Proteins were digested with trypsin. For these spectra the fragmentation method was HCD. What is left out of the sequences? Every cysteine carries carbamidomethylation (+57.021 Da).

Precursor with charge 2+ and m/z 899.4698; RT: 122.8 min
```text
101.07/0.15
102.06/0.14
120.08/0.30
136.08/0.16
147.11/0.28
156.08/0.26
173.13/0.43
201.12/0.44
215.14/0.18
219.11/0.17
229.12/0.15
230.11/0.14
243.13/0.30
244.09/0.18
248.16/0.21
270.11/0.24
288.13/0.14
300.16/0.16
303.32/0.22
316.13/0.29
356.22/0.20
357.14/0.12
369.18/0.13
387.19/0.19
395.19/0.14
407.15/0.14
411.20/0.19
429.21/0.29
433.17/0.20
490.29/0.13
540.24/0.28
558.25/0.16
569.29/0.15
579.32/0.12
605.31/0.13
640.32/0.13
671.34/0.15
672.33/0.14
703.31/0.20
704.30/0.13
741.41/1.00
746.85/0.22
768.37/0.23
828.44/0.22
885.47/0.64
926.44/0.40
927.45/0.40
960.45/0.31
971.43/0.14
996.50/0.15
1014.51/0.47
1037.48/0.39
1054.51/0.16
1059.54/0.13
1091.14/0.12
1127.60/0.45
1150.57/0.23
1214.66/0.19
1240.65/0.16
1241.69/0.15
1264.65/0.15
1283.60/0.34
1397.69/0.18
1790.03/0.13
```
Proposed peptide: EWLELLEGSPPAESLK
Probability correct: 99%
Calculated monoisotopic mass: 1796.9196 Da
Precursor mass error: +3.0 ppm
Matched intensity: 37%
Cleavages seen: 9 of 15
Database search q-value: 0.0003
Stretches of unproven order: E1-W2, P10-L15
What each peak is:
102.06 → a1
147.11 → y1
288.13 → a2
300.16 → int. LEG
316.13 → b2
356.22 → int. LEL
387.19 → int. LEGS
395.19 → int. PPAE
411.20 → b3-H2O
429.21 → b3
540.24 → b4-H2O
558.25 → b4
671.34 → b5
741.41 → y7
828.44 → y8
885.47 → y9
996.50 → y10-H2O
1014.51 → y10
1127.60 → y11